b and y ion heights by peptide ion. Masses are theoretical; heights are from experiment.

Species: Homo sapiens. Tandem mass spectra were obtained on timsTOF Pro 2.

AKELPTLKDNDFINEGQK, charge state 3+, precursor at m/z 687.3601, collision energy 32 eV
329.182,0.591 [b3]
442.266,0.591 [b4]
539.319,0.295 [b5]
575.278,0.466 [y5]
613.325,0.330 [b11^2+]
640.366,0.239 [b6]
654.315,0.750 [y11^2+]
688.362,0.545 [y6]
743.401,0.920 [b13^2+]
809.907,1.000 [y14^2+]
866.449,0.625 [y15^2+]
930.971,0.307 [y16^2+]
950.458,0.455 [y8]
1064.501,0.273 [y9]

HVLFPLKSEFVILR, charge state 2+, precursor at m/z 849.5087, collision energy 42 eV
237.135,0.341 [b2]
350.219,0.675 [b3]
401.287,0.175 [y3]
497.287,0.214 [b4]
500.355,0.246 [y4]
647.424,0.182 [y5]
707.424,0.397 [b6]
776.466,0.373 [y6]
835.519,0.262 [b7]
863.499,0.230 [y7]
991.594,0.492 [y8]
1104.678,0.381 [y9]
1201.730,1.000 [y10]
1348.799,0.317 [y11]
1461.883,0.389 [y12]
1523.898,0.182 [b13]

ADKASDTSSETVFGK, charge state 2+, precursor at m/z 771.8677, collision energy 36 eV
315.166,0.221 [b3]
351.203,0.162 [y3]
386.203,1.000 [b4]
450.271,0.691 [y4]
473.235,0.368 [b5]
588.262,0.191 [b6]
680.361,0.471 [y6]
689.310,0.338 [b7]
767.393,0.294 [y7]
776.342,0.647 [b8]
854.425,0.309 [y8]
955.473,0.412 [y9]
1070.500,0.162 [y10]
1093.464,0.691 [b11]
1157.532,0.868 [y11]
1192.533,0.162 [b12]
1228.569,0.147 [y12]
1356.664,0.603 [y13]
1396.623,0.618 [b14]

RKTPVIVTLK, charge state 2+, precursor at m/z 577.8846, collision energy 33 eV
260.197,0.402 [y2]
361.245,0.374 [y3]
460.313,0.224 [y4]
483.304,0.093 [b4]
573.397,0.766 [y5]
582.372,1.000 [b5]
695.456,1.000 [b6]
794.525,0.243 [b7]
870.566,0.103 [y8]
895.572,0.458 [b8]
1008.656,0.542 [b9]